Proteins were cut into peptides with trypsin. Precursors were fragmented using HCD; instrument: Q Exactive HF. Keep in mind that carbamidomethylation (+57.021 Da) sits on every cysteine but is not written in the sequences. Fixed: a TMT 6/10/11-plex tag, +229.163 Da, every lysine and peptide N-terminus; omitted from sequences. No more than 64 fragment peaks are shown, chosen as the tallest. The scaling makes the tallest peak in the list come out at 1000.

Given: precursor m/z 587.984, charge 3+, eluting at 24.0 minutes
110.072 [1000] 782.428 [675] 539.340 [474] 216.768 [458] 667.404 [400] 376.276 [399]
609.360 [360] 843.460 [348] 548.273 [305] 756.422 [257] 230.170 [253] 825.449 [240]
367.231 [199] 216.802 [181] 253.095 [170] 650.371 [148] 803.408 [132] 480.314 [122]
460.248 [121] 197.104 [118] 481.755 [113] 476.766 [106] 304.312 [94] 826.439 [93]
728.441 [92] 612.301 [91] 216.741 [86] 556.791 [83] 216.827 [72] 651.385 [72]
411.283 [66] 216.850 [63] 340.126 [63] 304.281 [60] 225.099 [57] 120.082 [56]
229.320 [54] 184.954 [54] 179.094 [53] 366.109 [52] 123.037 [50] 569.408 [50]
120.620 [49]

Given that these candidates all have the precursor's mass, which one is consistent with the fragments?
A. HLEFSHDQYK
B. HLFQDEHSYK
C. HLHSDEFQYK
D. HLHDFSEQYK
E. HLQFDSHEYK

Option A. A count of matched b and y ions gives 12 for A, 5 for B, 7 for C, 7 for D and 5 for E.

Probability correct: 0.99
Assigned peaks:
ion	m/z
imm(H)	110.072
y4	782.428
y2	539.340
y3	667.404
y1	376.276
b3	609.360
b5	843.460
b7^2	548.273
b4	756.422
cleaved tag	230.170
b5-H2O	825.449
b1	367.231
int(HD)	253.095
y3-NH3	650.371
b2	480.314
y5^2	460.248
int(SH-CO)	197.104
b6-H2O^2	481.755
b8^2	612.301
int(SHD)	340.126
int(SH)	225.099
imm(F)	120.082